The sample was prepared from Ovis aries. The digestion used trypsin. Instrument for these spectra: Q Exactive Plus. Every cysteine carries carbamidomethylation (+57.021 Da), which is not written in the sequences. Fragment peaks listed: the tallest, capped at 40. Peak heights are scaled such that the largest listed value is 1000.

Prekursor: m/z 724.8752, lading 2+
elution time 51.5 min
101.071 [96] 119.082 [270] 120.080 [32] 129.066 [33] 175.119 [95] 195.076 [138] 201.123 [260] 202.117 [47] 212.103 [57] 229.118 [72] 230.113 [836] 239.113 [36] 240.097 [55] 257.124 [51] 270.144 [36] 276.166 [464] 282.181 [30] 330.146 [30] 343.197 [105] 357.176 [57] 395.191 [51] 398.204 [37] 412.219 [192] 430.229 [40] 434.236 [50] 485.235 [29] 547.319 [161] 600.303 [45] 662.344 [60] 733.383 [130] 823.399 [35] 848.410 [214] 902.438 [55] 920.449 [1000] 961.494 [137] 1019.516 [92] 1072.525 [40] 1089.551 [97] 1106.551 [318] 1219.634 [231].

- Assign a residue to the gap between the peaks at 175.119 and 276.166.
  The two peaks differ by 101.047; this matches threonine (T), residue mass 101.048.

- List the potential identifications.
  1. TQISVPTMLSDTR, 99%

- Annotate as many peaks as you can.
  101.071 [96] [imm(Q)] 119.082 [270] [unassigned] 120.080 [32] [unassigned] 129.066 [33] [unassigned] 175.119 [95] [y1] 195.076 [138] [unassigned] 201.123 [260] [internal IS] 202.117 [47] [a2] 212.103 [57] [b2-H2O] 229.118 [72] [unassigned] 230.113 [836] [b2] 239.113 [36] [unassigned] 240.097 [55] [unassigned] 257.124 [51] [unassigned] 270.144 [36] [unassigned] 276.166 [464] [y2] 282.181 [30] [unassigned] 330.146 [30] [internal PTM] 343.197 [105] [b3] 357.176 [57] [unassigned] 395.191 [51] [unassigned] 398.204 [37] [unassigned] 412.219 [192] [b4-H2O] 430.229 [40] [b4] 434.236 [50] [unassigned] 485.235 [29] [unassigned] 547.319 [161] [unassigned] 600.303 [45] [unassigned] 662.344 [60] [unassigned] 733.383 [130] [unassigned] 823.399 [35] [y7] 848.410 [214] [unassigned] 902.438 [55] [y8-H2O] 920.449 [1000] [y8] 961.494 [137] [unassigned] 1019.516 [92] [y9] 1072.525 [40] [unassigned] 1089.551 [97] [unassigned] 1106.551 [318] [y10] 1219.634 [231] [y11].

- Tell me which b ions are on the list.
  b2, b3 and b4.

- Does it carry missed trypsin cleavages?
  No.

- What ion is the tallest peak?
  That peak, m/z 920.449, is y8: the last 8 residues (PTMLSDTR), charge 1+.